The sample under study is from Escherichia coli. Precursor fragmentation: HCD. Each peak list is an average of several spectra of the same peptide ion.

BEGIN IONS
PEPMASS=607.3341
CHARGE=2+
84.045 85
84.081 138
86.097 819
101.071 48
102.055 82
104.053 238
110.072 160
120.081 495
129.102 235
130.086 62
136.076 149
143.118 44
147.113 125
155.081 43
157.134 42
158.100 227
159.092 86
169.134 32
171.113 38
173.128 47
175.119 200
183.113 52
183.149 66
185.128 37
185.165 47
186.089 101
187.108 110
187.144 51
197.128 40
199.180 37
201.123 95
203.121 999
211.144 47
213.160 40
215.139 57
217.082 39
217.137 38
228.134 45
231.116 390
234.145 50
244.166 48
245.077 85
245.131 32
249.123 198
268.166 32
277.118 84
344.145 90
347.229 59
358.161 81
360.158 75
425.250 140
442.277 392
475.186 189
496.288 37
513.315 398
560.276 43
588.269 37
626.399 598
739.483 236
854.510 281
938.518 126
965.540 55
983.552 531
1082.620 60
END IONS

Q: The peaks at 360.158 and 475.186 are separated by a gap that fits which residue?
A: They sit 115.028 apart, and that matches aspartate (D) (residue mass 115.027).

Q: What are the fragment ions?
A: 175.119 y(1) +R; 442.277 y(4) +PGL; 513.315 y(5) +A; 626.399 y(6) +L; 739.483 y(7) +I; 854.510 y(8) +D; 983.552 y(9) +E; 1082.620 y(10) +V; 231.116 b(2) +MV; 360.158 b(3) +E; 475.186 b(4) +D; 588.269 b(5) +I; 425.250 y(4)-17; 496.288 y(5)-17; 965.540 y(9)-18; 203.121 a(2); 560.276 a(5); 143.118 int. GL-28; 155.081 int. PG; 157.134 int. LA-28; 171.113 int. GL; 185.128 int. LA; 217.082 int. ED-28; 245.077 int. ED; 268.166 int. PGL; 344.145 int. VED; 358.161 int. EDI; 84.045 immonium E-18; 86.097 immonium L/I; 102.055 immonium E; 104.053 immonium M

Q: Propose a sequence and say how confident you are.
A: MVEDILAPGLR [firm, 99%]

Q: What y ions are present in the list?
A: y1, y4, y5, y6, y7, y8, y9 and y10.

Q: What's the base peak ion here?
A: m/z: 203.121 | Ion: a(2) | Description: the first 2 residues (MV), charge 1+, minus CO